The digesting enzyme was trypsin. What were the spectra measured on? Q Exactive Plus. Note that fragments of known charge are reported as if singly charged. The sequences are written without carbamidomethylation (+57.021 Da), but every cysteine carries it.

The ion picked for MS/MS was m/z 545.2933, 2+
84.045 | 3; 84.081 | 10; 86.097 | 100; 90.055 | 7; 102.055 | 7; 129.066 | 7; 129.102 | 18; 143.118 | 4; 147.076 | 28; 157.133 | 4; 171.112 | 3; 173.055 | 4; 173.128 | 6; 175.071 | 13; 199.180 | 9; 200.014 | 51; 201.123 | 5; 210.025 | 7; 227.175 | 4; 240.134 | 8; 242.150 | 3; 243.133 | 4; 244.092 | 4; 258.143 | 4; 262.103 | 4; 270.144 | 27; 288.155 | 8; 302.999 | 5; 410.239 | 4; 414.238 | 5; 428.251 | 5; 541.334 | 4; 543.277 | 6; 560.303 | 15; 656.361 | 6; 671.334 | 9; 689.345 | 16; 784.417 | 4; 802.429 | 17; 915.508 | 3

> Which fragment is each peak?
84.045 [immonium E-H2O] | 84.081 [immonium K-NH3] | 86.097 [immonium L/I] | 90.055 [y1] | 102.055 [immonium E] | 129.066 [y2-H2O] | 143.118 [int(GL-CO)] | 147.076 [y2] | 171.112 [int(GL)] | 173.055 [int(DG)] | 173.128 [int(SL-CO)] | 175.071 [b2] | 199.180 [int(LL-CO)] | 201.123 [int(SL)] | 227.175 [int(LL)] | 240.134 [int(EK-H2O)] | 243.133 [int(LE)] | 244.092 [y3-H2O] | 258.143 [int(EK)] | 262.103 [y3] | 270.144 [b3-H2O] | 288.155 [b3] | 428.251 [int(LEKG)] | 543.277 [y6-NH3] | 560.303 [y6] | 671.334 [y7-H2O] | 689.345 [y7] | 784.417 [y8-H2O] | 802.429 [y8] | 915.508 [y9]

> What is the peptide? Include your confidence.
* SSLLEKGLDGA, secure

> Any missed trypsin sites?
1 altogether: after K6.

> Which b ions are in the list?
b2 and b3.